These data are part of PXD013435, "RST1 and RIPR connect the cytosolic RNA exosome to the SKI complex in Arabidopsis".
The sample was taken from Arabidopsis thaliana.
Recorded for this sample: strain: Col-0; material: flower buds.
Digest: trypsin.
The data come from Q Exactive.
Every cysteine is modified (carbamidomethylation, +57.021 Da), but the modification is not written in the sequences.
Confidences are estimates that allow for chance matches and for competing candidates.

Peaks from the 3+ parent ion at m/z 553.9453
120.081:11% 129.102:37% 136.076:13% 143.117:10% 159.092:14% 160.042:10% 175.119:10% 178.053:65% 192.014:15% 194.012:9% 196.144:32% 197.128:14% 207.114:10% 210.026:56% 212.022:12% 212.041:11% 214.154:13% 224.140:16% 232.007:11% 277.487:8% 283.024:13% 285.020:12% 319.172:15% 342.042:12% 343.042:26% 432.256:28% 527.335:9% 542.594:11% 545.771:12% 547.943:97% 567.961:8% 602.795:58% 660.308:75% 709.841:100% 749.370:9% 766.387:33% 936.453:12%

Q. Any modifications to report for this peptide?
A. No modification to report.

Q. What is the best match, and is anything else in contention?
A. QLVDNYRDSHLGSR [0.99]

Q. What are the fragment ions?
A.
y1: 175.119
y3: 319.172
y4: 432.256
y9²⁺: 545.771
y10²⁺: 602.795
y11²⁺: 660.308
y12²⁺: 709.841
y13²⁺: 766.387
b2-H2O: 224.140
a2: 214.154
precursor-H2O³⁺: 547.943
immonium Y: 136.076

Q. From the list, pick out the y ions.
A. y1, y3, y4, y9, y10, y11, y12 and y13.